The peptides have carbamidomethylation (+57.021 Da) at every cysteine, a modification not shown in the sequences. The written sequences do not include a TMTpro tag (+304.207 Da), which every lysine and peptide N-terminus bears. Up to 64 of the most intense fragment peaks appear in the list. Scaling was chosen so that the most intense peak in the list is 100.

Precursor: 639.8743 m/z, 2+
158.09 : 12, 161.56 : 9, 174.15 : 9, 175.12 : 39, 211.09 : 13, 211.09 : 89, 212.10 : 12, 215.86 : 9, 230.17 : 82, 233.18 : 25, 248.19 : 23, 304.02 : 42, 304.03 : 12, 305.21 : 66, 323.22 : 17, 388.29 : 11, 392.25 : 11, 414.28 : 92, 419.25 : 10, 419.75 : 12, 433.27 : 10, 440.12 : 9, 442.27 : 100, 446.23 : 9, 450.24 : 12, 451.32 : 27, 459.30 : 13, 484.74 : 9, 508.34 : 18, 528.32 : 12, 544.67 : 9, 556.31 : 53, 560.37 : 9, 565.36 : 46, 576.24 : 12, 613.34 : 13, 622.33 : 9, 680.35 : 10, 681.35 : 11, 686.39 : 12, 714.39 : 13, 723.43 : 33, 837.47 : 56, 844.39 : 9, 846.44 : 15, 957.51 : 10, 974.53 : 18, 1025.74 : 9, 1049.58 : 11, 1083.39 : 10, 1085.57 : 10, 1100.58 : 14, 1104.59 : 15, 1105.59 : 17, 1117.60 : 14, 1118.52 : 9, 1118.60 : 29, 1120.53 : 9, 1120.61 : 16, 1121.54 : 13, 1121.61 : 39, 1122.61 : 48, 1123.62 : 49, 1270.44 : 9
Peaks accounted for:
* 451.32 = y1 +K
* 508.34 = y2 +G
* 565.36 = y3 +G
* 723.43 = y5 +GT
* 837.47 = y6 +N
* 442.27 = b1 +H
* 556.31 = b2 +N
* 613.34 = b3 +G
* 714.39 = b4 +T
* 414.28 = a1
* 528.32 = a2
* 686.39 = a4
* 305.21 = intact tag
Proposed sequence: HNGTGGK 99%
Modifications: only the fixed ones | Formula: C42[13C]14H93N13[15N]4O16 | Explained intensity: 37%

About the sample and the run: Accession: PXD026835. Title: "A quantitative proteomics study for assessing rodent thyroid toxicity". Sample organism: Rattus norvegicus. Sample details: strain: Wistar (RjHan:WI), male; material: liver; fraction: 2. Peptides were generated by digestion with trypsin. Fragmentation by HCD; spectra measured on Q Exactive HF.